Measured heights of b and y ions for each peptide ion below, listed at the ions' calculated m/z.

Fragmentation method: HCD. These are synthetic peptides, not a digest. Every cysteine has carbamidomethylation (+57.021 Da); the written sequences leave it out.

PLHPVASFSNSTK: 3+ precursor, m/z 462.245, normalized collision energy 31
- mz=147.1128 int=44 y1
- mz=211.1441 int=8 b2
- mz=248.1605 int=12 y2
- mz=272.6657 int=26 b5²⁺
- mz=308.1843 int=29 b6²⁺
- mz=335.1925 int=16 y3
- mz=342.1716 int=7 y6²⁺
- mz=348.2030 int=68 b3
- mz=351.7003 int=8 b7²⁺
- mz=445.2558 int=8 b4
- mz=449.2354 int=22 y4
- mz=519.2667 int=10 y10²⁺
- mz=536.2675 int=100 y5
- mz=615.3613 int=19 b6
- mz=644.3383 int=7 y12²⁺
- mz=683.3359 int=46 y6
- mz=702.3933 int=23 b7
- mz=770.3679 int=49 y7
- mz=841.4050 int=70 y8
- mz=1037.5262 int=8 y10

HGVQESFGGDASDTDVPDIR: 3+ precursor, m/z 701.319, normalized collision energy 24
- mz=175.1190 int=11 y1
- mz=250.6450 int=9 y4²⁺
- mz=288.2030 int=44 y2
- mz=294.1561 int=4 b3
- mz=393.1825 int=5 b7²⁺
- mz=408.2165 int=5 y7²⁺
- mz=421.6932 int=10 b8²⁺
- mz=500.2827 int=100 y4
- mz=507.7174 int=20 b10²⁺
- mz=509.2460 int=7 y9²⁺
- mz=543.2360 int=15 b11²⁺
- mz=551.2573 int=14 b5
- mz=586.7520 int=7 b12²⁺
- mz=599.3511 int=30 y5
- mz=630.7888 int=3 y12²⁺
- mz=638.2892 int=22 b6
- mz=644.2654 int=4 b13²⁺
- mz=694.7893 int=15 b14²⁺
- mz=714.3781 int=34 y6
- mz=752.3028 int=9 b15²⁺
- mz=785.3577 int=26 b7
- mz=815.4258 int=30 y7
- mz=842.3792 int=9 b8
- mz=899.4006 int=11 b9
- mz=930.4527 int=29 y8
- mz=1014.4276 int=25 b10
- mz=1017.4847 int=24 y9
- mz=1085.4647 int=21 b11
- mz=1172.4967 int=6 b12

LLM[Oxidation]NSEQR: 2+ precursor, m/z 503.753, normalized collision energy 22
- mz=175.1190 int=7 y1
- mz=227.1754 int=47 b2
- mz=303.1775 int=12 y2
- mz=374.2108 int=18 b3
- mz=390.6689 int=70 y6²⁺
- mz=432.2201 int=9 y3
- mz=447.2109 int=50 y7²⁺
- mz=488.2537 int=5 b4
- mz=519.2521 int=13 y4
- mz=575.2858 int=3 b5
- mz=633.2951 int=48 y5
- mz=704.3284 int=3 b6
- mz=780.3305 int=100 y6
- mz=832.3869 int=2 b7
- mz=893.4146 int=7 y7